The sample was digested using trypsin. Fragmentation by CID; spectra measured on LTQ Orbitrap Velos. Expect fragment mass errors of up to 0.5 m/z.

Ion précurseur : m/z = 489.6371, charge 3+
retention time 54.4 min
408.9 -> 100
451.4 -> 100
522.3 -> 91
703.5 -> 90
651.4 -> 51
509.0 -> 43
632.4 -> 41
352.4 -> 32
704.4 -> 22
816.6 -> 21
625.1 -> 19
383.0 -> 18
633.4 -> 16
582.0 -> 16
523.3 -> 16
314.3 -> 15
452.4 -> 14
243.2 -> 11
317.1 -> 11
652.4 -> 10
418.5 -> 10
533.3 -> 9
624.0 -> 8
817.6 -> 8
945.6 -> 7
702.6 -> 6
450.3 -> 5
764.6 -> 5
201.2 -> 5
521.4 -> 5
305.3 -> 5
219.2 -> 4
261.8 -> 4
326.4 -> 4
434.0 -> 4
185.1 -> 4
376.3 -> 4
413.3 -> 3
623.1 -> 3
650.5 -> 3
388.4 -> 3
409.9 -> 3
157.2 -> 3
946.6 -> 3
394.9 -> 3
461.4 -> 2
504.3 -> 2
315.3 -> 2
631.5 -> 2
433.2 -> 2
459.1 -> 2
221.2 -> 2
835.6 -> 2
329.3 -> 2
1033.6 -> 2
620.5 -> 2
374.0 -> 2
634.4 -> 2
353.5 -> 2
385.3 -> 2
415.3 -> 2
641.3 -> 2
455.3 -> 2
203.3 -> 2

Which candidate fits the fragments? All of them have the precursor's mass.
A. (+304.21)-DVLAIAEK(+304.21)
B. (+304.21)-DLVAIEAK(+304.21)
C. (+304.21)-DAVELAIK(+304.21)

(+304.21)-DLVAIEAK(+304.21), choice B. Matched b and y ions per candidate: 10 for A, 14 for B and 1 for C.

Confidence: 99%
Matched peaks:
m/z 261.8: y2++
m/z 326.4: y3++
m/z 352.4: b4++
m/z 383.0: y4++
m/z 408.9: b5++
m/z 418.5: y5++
m/z 451.4: y1
m/z 452.4: y1 isotope
m/z 504.3: y2-H2O
m/z 509.0: b7++
m/z 522.3: y2
m/z 523.3: y2 isotope
m/z 533.3: b2
m/z 632.4: b3
m/z 651.4: y3
m/z 652.4: y3 isotope
m/z 703.5: b4
m/z 704.4: b4 isotope
m/z 764.6: y4
m/z 816.6: b5
m/z 835.6: y5
m/z 945.6: b6
m/z 946.6: b6 isotope